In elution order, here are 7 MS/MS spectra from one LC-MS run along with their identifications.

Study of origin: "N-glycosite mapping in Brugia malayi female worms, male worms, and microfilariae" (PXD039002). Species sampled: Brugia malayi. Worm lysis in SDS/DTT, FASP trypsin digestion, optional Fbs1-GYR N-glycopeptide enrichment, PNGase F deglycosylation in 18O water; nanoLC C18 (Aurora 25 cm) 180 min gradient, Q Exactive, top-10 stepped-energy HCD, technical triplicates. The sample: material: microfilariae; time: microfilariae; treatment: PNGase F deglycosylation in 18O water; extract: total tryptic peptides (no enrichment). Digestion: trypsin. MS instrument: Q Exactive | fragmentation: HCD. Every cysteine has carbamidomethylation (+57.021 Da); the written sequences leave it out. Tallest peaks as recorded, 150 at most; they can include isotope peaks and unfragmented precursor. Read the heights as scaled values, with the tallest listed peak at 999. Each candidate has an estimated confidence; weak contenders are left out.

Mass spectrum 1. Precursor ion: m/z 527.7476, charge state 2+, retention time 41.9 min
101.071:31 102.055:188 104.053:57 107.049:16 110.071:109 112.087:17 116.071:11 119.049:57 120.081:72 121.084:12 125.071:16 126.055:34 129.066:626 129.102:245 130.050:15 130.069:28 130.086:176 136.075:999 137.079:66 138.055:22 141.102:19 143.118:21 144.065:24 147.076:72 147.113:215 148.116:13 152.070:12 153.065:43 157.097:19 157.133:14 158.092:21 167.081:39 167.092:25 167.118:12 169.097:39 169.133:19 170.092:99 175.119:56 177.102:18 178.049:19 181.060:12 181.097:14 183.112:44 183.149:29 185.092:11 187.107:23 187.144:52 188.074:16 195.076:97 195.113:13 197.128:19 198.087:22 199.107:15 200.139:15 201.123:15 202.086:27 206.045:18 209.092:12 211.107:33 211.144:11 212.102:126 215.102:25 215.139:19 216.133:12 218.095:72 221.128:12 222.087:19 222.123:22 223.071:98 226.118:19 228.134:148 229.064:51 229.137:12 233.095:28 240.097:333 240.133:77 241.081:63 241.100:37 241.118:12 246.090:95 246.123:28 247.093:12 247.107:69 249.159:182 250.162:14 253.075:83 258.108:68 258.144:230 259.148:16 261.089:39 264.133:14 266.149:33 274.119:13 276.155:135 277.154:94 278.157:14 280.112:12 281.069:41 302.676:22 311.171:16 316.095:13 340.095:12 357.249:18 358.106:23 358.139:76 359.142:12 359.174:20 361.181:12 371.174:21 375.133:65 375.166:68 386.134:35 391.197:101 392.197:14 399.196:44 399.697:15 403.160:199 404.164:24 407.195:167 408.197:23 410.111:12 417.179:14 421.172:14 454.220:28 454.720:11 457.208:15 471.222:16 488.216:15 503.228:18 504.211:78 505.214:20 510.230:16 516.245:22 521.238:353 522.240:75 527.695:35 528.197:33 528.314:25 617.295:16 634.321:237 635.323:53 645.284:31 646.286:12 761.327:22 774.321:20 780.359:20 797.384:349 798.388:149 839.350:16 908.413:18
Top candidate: EQYLNMEK (prob. 0.99)
Fragment annotation: 101.07 (Q immonium) | 102.06 (a1) | 104.05 (M immonium) | 129.10 (y1-H2O) | 130.09 (y1-NH3) | 136.08 (Y immonium) | 137.08 (Y immonium isotope) | 147.11 (y1) | 148.12 (y1 isotope) | 200.14 (LN-CO internal) | 218.10 (NM-CO internal) | 228.13 (LN internal) | 229.14 (LN internal isotope) | 233.10 (ME-CO internal) | 240.10 (b2-H2O) | 241.08 (b2-NH3) | 241.10 (b2-H2O isotope) | 246.09 (NM internal) | 247.09 (NM internal isotope) | 249.16 (YL-CO internal) | 250.16 (YL-CO internal isotope) | 258.11 (b2) | 258.14 (y2-H2O) | 259.15 (y2-H2O isotope) | 261.09 (ME internal) | 276.16 (y2) | 277.15 (YL internal) | 278.16 (YL internal isotope) | 359.17 (LNM internal) | 375.13 (NME internal) | 391.20 (YLN internal) | 392.20 (YLN internal isotope) | 399.20 (y6(2+)) | 399.70 (y6(2+) isotope) | 403.16 (b3-H2O) | 404.16 (b3-H2O isotope) | 407.20 (y3) | 408.20 (y3 isotope) | 421.17 (b3) | 454.22 (y7-H2O(2+)) | 454.72 (y7-H2O(2+) isotope) | 488.22 (LNME internal) | 503.23 (y4-H2O) | 504.21 (y4-NH3) | 505.21 (y4-NH3 isotope) | 516.25 (b4-H2O) | 521.24 (y4) | 522.24 (YLNM internal) | 617.30 (y5-NH3) | 634.32 (y5) | 635.32 (y5 isotope) | 761.33 (b6-H2O) | 780.36 (y6-NH3) | 797.38 (y6) | 798.39 (y6 isotope) | 908.41 (y7-NH3)

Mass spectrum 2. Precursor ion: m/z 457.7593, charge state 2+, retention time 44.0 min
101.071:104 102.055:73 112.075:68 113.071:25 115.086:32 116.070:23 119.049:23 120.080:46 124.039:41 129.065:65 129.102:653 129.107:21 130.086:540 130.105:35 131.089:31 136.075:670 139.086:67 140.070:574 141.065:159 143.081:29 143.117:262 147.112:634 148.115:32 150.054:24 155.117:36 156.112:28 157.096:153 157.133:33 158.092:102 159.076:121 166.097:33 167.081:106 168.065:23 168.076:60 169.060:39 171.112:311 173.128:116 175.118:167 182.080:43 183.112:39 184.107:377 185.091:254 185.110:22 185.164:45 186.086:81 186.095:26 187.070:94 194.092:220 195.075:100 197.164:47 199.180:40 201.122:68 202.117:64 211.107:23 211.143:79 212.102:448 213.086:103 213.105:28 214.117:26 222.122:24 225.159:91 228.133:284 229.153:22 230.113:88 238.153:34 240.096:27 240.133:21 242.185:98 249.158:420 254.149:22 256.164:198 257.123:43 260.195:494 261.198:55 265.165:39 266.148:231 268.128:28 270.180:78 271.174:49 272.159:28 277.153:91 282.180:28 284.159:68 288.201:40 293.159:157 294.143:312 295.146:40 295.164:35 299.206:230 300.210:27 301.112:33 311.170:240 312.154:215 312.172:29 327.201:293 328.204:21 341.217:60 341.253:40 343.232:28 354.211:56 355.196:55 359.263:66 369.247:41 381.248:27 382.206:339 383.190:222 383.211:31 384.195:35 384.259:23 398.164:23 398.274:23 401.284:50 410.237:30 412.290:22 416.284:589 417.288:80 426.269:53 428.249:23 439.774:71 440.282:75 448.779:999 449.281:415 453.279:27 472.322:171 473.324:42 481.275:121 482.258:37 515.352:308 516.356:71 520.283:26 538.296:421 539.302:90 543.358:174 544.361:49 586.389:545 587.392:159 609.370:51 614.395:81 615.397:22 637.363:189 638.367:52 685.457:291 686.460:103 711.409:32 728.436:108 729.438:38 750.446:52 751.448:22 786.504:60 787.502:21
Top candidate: GENAAALLR (prob. 0.90)
Fragment annotation: 102.06 (E immonium) | 158.09 (y1-NH3) | 159.08 (a2) | 169.06 (b2-H2O) | 175.12 (y1) | 187.07 (b2) | 271.17 (y2-NH3) | 288.20 (y2) | 301.11 (b3) | 384.26 (y3-NH3) | 401.28 (y3) | 472.32 (y4) | 473.32 (y4 isotope) | 543.36 (y5) | 544.36 (y5 isotope) | 614.40 (y6) | 615.40 (y6 isotope) | 711.41 (y7-NH3) | 728.44 (y7) | 729.44 (y7 isotope)

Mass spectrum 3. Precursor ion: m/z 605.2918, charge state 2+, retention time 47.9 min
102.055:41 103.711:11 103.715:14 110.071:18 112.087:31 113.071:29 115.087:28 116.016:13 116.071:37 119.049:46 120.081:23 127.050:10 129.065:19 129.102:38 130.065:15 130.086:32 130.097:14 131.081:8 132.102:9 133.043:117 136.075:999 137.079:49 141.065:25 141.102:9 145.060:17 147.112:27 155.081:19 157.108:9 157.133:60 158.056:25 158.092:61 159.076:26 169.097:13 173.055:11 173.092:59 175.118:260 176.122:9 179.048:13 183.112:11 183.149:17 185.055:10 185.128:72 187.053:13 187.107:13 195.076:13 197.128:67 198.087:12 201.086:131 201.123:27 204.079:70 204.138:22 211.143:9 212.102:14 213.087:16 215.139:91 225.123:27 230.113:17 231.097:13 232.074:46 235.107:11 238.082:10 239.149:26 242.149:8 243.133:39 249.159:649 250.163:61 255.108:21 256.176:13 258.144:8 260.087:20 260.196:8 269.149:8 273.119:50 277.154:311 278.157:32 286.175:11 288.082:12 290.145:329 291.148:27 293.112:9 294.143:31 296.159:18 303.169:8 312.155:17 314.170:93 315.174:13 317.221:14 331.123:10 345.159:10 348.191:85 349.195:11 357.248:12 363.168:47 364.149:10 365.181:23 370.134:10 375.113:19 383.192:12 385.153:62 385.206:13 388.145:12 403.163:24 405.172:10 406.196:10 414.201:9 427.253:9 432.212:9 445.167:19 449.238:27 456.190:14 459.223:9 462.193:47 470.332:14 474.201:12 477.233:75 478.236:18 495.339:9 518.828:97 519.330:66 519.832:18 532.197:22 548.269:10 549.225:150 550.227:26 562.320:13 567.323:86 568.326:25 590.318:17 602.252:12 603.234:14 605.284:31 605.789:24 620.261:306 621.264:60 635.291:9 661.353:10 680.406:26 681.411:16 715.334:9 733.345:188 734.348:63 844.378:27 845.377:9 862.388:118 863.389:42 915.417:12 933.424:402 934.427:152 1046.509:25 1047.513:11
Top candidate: YLAEIASGDDR (prob. 0.99)
Fragment annotation: 102.06 (E immonium) | 112.09 (R-NH3 immonium) | 127.05 (SG-H2O internal) | 131.08 (AS-CO internal) | 136.08 (Y immonium) | 137.08 (Y immonium isotope) | 141.07 (AS-H2O internal) | 145.06 (SG internal) | 157.11 (y1-H2O) | 157.13 (LA-CO internal) | 158.09 (y1-NH3) | 159.08 (AS internal) | 173.06 (GD internal) | 173.09 (AE-CO internal) | 175.12 (y1) | 176.12 (y1 isotope) | 185.13 (LA internal) | 201.09 (AE internal) | 215.14 (EI-CO internal) | 225.12 (EI-H2O internal) | 243.13 (EI internal) | 249.16 (a2) | 250.16 (a2 isotope) | 260.09 (SGD internal) | 273.12 (y2-NH3) | 277.15 (b2) | 278.16 (b2 isotope) | 288.08 (GDD internal) | 290.15 (y2) | 291.15 (y2 isotope) | 296.16 (LAE-H2O internal) | 314.17 (LAE internal) | 315.17 (LAE internal isotope) | 331.12 (ASGD internal) | 348.19 (b3) | 349.20 (b3 isotope) | 375.11 (SGDD internal) | 385.21 (AEIA internal) | 388.15 (y3-NH3) | 405.17 (y3) | 427.25 (LAEI internal) | 445.17 (y4-NH3) | 449.24 (a4) | 459.22 (b4-H2O) | 462.19 (y4) | 477.23 (b4) | 478.24 (b4 isotope) | 532.20 (y5-NH3) | 549.23 (y5) | 550.23 (y5 isotope) | 562.32 (a5) | 590.32 (b5) | 602.25 (y6-H2O) | 603.23 (y6-NH3) | 620.26 (y6) | 621.26 (y6 isotope) | 661.35 (b6) | 715.33 (y7-H2O) | 733.35 (y7) | 734.35 (y7 isotope) | 844.38 (y8-H2O) | 845.38 (y8-H2O isotope) | 862.39 (y8) | 863.39 (y8 isotope) | 915.42 (y9-H2O) | 933.42 (y9) | 934.43 (y9 isotope) | 1046.51 (y10) | 1047.51 (y10 isotope)

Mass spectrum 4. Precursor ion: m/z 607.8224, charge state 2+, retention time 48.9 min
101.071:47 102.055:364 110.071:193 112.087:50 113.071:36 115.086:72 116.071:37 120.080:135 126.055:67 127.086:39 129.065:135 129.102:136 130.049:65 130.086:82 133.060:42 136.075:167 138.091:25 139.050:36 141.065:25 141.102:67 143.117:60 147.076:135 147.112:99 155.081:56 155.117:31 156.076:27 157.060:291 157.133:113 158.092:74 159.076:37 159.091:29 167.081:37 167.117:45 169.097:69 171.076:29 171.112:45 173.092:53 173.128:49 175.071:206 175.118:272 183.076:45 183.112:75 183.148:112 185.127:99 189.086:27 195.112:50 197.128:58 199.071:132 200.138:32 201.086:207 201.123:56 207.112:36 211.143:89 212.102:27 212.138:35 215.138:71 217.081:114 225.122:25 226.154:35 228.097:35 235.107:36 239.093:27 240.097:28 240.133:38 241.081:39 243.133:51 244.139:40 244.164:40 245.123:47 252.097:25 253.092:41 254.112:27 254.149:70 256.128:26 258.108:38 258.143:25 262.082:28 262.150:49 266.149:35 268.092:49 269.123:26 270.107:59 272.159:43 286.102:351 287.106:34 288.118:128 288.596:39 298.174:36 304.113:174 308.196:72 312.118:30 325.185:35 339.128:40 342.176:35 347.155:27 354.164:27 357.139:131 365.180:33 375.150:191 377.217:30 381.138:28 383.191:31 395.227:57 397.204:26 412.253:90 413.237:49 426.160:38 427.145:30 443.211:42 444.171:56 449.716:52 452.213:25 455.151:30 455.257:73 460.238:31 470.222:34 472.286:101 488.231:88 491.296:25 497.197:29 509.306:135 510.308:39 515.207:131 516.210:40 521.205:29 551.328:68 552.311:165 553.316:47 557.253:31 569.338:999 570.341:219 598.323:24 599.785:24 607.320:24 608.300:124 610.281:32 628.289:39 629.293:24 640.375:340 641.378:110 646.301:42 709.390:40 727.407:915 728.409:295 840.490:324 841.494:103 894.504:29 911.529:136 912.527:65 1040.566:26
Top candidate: SSEALSAPPLSR (prob. 0.99)
Fragment annotation: 102.06 (E immonium) | 112.09 (R-NH3 immonium) | 141.07 (SA-H2O internal) | 141.10 (AP-CO internal) | 147.08 (a2) | 157.06 (b2-H2O) | 157.13 (AL-CO internal) | 158.09 (y1-NH3) | 159.08 (SA internal) | 167.12 (PP-CO internal) | 169.10 (AP internal) | 173.09 (EA-CO internal) | 173.13 (LS-CO internal) | 175.07 (b2) | 175.12 (y1) | 183.08 (EA-H2O internal) | 183.11 (LS-H2O internal) | 183.15 (PL-CO internal) | 185.13 (AL internal) | 189.09 (SE-CO internal) | 195.11 (PP internal) | 199.07 (SE-H2O internal) | 201.09 (EA internal) | 201.12 (LS internal) | 211.14 (PL internal) | 217.08 (SE internal) | 244.14 (y2-H2O) | 245.12 (y2-NH3) | 254.15 (ALS-H2O internal) | 256.13 (SAP internal) | 262.15 (y2) | 266.15 (APP internal) | 270.11 (SEA-H2O internal) | 272.16 (ALS internal) | 286.10 (b3-H2O) | 287.11 (b3-H2O isotope) | 288.12 (SEA internal) | 298.17 (PLS internal) | 304.11 (b3) | 308.20 (PPL internal) | 347.16 (a4) | 357.14 (b4-H2O) | 375.15 (b4) | 395.23 (PPLS internal) | 455.26 (y4-NH3) | 460.24 (a5) | 470.22 (b5-H2O) | 472.29 (y4) | 488.23 (b5) | 551.33 (y5-H2O) | 552.31 (y5-NH3) | 553.32 (y5-NH3 isotope) | 557.25 (b6-H2O) | 569.34 (y5) | 570.34 (y5 isotope) | 628.29 (b7-H2O) | 629.29 (b7-H2O isotope) | 640.38 (y6) | 641.38 (y6 isotope) | 646.30 (b7) | 709.39 (y7-H2O) | 727.41 (y7) | 728.41 (y7 isotope) | 840.49 (y8) | 841.49 (y8 isotope) | 894.50 (y9-NH3) | 911.53 (y9) | 912.53 (y9 isotope) | 1040.57 (y10)

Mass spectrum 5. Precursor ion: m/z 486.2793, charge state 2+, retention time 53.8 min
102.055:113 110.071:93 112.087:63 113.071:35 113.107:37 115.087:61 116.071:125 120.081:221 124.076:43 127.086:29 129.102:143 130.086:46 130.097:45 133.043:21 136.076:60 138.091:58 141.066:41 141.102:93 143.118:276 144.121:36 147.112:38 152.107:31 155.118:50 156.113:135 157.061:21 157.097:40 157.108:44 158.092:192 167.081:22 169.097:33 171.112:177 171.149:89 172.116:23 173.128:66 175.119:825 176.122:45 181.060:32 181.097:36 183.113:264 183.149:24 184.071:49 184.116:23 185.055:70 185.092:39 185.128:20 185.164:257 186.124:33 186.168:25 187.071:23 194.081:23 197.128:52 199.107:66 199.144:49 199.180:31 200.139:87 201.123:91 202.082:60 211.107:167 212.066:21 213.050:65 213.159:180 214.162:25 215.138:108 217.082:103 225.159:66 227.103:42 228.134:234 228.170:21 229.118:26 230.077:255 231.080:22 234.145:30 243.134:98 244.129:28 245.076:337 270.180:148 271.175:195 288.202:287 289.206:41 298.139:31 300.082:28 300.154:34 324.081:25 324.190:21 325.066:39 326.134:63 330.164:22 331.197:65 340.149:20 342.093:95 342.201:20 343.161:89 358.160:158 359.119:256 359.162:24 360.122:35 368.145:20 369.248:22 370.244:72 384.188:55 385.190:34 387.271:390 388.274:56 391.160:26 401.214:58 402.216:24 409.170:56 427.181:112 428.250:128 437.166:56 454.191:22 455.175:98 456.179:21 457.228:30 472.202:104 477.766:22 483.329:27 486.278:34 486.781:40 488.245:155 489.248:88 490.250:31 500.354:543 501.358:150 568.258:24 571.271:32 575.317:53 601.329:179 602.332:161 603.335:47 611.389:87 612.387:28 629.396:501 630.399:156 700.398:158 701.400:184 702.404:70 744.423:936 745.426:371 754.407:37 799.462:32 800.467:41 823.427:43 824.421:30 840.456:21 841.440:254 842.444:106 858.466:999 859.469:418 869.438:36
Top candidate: INDELVLR (prob. 0.99)
Fragment annotation: 102.06 (E immonium) | 112.09 (R-NH3 immonium) | 157.11 (y1-H2O) | 158.09 (y1-NH3) | 175.12 (y1) | 176.12 (y1 isotope) | 185.16 (LV-CO internal) | 186.17 (LV-CO internal isotope) | 200.14 (a2) | 202.08 (ND-CO internal) | 211.11 (b2-NH3) | 213.16 (LV internal) | 214.16 (LV internal isotope) | 215.14 (EL-CO internal) | 217.08 (DE-CO internal) | 228.13 (b2) | 230.08 (ND internal) | 231.08 (ND internal isotope) | 243.13 (EL internal) | 245.08 (DE internal) | 271.18 (y2-NH3) | 288.20 (y2) | 289.21 (y2 isotope) | 324.19 (ELV-H2O internal) | 326.13 (b3-NH3) | 340.15 (DEL-H2O internal) | 342.20 (ELV internal) | 343.16 (b3) | 358.16 (DEL internal) | 359.12 (NDE internal) | 359.16 (DEL internal isotope) | 360.12 (NDE internal isotope) | 370.24 (y3-NH3) | 387.27 (y3) | 388.27 (y3 isotope) | 454.19 (b4-H2O) | 455.18 (b4-NH3) | 456.18 (b4-NH3 isotope) | 457.23 (DELV internal) | 472.20 (b4) | 477.77 (precursor-NH3(2+)) | 483.33 (y4-NH3) | 486.28 (precursor(2+)) | 486.78 (precursor(2+) isotope) | 500.35 (y4) | 501.36 (y4 isotope) | 568.26 (b5-NH3) | 611.39 (y5-H2O) | 612.39 (y5-H2O isotope) | 629.40 (y5) | 630.40 (y5 isotope) | 744.42 (y6) | 745.43 (y6 isotope) | 840.46 (y7-H2O) | 841.44 (y7-NH3) | 842.44 (y7-NH3 isotope) | 858.47 (y7) | 859.47 (y7 isotope)

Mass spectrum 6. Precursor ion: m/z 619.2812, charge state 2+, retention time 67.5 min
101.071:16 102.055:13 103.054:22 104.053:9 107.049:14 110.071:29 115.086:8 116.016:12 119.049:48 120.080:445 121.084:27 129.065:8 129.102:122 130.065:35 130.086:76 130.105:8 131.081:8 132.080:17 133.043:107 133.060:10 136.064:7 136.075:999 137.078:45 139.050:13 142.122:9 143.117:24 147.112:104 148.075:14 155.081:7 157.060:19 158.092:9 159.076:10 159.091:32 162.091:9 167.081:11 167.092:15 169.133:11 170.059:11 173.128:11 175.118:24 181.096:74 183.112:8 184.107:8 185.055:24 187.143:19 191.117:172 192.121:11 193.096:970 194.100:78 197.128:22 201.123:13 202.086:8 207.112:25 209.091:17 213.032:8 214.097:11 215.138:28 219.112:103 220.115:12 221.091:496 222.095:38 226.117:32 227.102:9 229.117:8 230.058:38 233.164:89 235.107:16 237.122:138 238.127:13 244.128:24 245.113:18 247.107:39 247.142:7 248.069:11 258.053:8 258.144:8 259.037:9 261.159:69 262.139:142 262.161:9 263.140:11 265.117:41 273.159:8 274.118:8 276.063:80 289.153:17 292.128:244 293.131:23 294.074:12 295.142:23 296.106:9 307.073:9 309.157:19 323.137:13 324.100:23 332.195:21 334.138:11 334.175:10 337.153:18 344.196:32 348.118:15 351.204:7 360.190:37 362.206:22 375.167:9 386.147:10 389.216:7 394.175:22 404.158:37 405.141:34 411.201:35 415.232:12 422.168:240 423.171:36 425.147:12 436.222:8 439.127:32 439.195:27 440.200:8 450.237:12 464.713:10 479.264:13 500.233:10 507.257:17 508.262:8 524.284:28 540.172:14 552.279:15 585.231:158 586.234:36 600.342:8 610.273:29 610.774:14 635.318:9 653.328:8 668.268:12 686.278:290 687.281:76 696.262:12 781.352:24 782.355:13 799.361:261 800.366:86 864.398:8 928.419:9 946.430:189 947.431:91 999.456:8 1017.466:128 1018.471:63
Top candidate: GYAFLTYCDK (prob. 0.99)
Fragment annotation: 120.08 (F immonium) | 121.08 (F immonium isotope) | 129.10 (y1-H2O) | 130.09 (y1-NH3) | 130.11 (y1-H2O isotope) | 133.04 (C(cam) immonium) | 136.08 (Y immonium) | 137.08 (Y immonium isotope) | 147.11 (y1) | 187.14 (LT-CO internal) | 191.12 (AF-CO internal) | 192.12 (AF-CO internal isotope) | 193.10 (a2) | 194.10 (a2 isotope) | 197.13 (LT-H2O internal) | 207.11 (YA-CO internal) | 215.14 (LT internal) | 219.11 (AF internal) | 220.12 (AF internal isotope) | 221.09 (b2) | 222.10 (b2 isotope) | 233.16 (FL-CO internal) | 235.11 (YA internal) | 237.12 (TY-CO internal) | 238.13 (TY-CO internal isotope) | 244.13 (y2-H2O) | 245.11 (y2-NH3) | 247.11 (TY-H2O internal) | 248.07 (CD-CO internal) | 261.16 (FL internal) | 262.14 (y2) | 262.16 (FL internal isotope) | 263.14 (y2 isotope) | 265.12 (TY internal) | 274.12 (b3-H2O) | 276.06 (CD internal) | 292.13 (b3) | 293.13 (b3 isotope) | 296.11 (YC-CO internal) | 324.10 (YC internal) | 332.20 (AFL internal) | 344.20 (FLT-H2O internal) | 362.21 (FLT internal) | 404.16 (y3-H2O) | 405.14 (y3-NH3) | 411.20 (a4) | 422.17 (y3) | 423.17 (y3 isotope) | 425.15 (TYC internal) | 439.13 (YCD internal) | 439.20 (b4) | 440.20 (b4 isotope) | 464.71 (y7-H2O(2+)) | 500.23 (y8-H2O(2+)) | 524.28 (a5) | 540.17 (TYCD internal) | 552.28 (b5) | 585.23 (y4) | 586.23 (y4 isotope) | 610.27 (precursor-H2O(2+)) | 610.77 (precursor-H2O(2+) isotope) | 635.32 (b6-H2O) | 653.33 (b6) | 668.27 (y5-H2O) | 686.28 (y5) | 687.28 (y5 isotope) | 781.35 (y6-H2O) | 782.36 (y6-H2O isotope) | 799.36 (y6) | 800.37 (y6 isotope) | 928.42 (y7-H2O) | 946.43 (y7) | 947.43 (y7 isotope) | 999.46 (y8-H2O) | 1017.47 (y8) | 1018.47 (y8 isotope)

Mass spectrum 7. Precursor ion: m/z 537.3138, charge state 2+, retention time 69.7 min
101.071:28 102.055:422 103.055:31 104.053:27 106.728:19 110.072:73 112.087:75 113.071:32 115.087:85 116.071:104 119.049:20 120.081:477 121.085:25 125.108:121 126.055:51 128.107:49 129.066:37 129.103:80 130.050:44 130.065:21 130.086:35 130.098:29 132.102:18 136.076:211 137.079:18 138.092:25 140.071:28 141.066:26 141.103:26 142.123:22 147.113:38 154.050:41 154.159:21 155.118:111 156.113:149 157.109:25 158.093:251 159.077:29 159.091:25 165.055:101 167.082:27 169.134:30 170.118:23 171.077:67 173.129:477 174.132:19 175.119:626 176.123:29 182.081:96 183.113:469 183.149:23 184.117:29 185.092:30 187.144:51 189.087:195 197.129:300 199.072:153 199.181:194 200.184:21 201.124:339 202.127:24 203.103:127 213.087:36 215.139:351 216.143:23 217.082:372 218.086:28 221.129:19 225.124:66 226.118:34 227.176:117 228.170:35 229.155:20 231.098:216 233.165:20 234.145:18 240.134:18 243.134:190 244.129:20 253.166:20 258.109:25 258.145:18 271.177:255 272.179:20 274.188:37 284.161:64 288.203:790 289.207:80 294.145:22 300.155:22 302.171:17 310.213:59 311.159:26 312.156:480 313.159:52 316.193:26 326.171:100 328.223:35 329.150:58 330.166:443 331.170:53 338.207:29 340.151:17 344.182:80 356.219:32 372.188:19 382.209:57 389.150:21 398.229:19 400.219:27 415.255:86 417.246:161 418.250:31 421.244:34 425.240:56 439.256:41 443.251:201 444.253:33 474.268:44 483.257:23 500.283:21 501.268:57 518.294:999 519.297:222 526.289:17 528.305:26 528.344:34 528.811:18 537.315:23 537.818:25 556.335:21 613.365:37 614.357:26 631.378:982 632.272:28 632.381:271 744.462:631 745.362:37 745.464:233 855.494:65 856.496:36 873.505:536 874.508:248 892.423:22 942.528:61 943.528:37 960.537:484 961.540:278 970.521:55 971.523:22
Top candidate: LSELITELR (prob. 0.99)
Fragment annotation: 102.06 (E immonium) | 112.09 (R-NH3 immonium) | 157.11 (y1-H2O) | 158.09 (y1-NH3) | 173.13 (a2) | 174.13 (a2 isotope) | 175.12 (y1) | 176.12 (y1 isotope) | 183.11 (b2-H2O) | 184.12 (b2-H2O isotope) | 187.14 (IT-CO internal) | 189.09 (SE-CO internal) | 197.13 (IT-H2O internal) | 199.07 (SE-H2O internal) | 199.18 (LI-CO internal) | 200.18 (LI-CO internal isotope) | 201.12 (b2) | 202.13 (b2 isotope) | 203.10 (TE-CO internal) | 213.09 (TE-H2O internal) | 215.14 (IT internal) | 216.14 (IT internal isotope) | 217.08 (SE internal) | 218.09 (SE internal isotope) | 225.12 (EL-H2O internal) | 227.18 (LI internal) | 231.10 (TE internal) | 243.13 (EL internal) | 271.18 (y2-NH3) | 272.18 (y2-NH3 isotope) | 288.20 (y2) | 289.21 (y2 isotope) | 302.17 (a3) | 310.21 (LIT-H2O internal) | 312.16 (b3-H2O) | 313.16 (b3-H2O isotope) | 316.19 (y5(2+)) | 326.17 (ITE-H2O internal) | 328.22 (LIT internal) | 330.17 (b3) | 331.17 (b3 isotope) | 338.21 (ELI-H2O internal) | 344.18 (ITE internal) | 356.22 (ELI internal) | 400.22 (y3-NH3) | 415.26 (a4) | 417.25 (y3) | 418.25 (y3 isotope) | 425.24 (b4-H2O) | 443.25 (b4) | 444.25 (b4 isotope) | 500.28 (y4-H2O) | 501.27 (y4-NH3) | 518.29 (y4) | 519.30 (y4 isotope) | 528.31 (precursor-H2O(2+)) | 528.34 (a5) | 528.81 (precursor-H2O(2+) isotope) | 537.32 (precursor(2+)) | 537.82 (precursor(2+) isotope) | 556.34 (b5) | 613.37 (y5-H2O) | 614.36 (y5-NH3) | 631.38 (y5) | 632.38 (y5 isotope) | 744.46 (y6) | 745.46 (y6 isotope) | 855.49 (y7-H2O) | 856.50 (y7-H2O isotope) | 873.51 (y7) | 874.51 (y7 isotope) | 942.53 (y8-H2O) | 943.53 (y8-H2O isotope) | 960.54 (y8) | 961.54 (y8 isotope)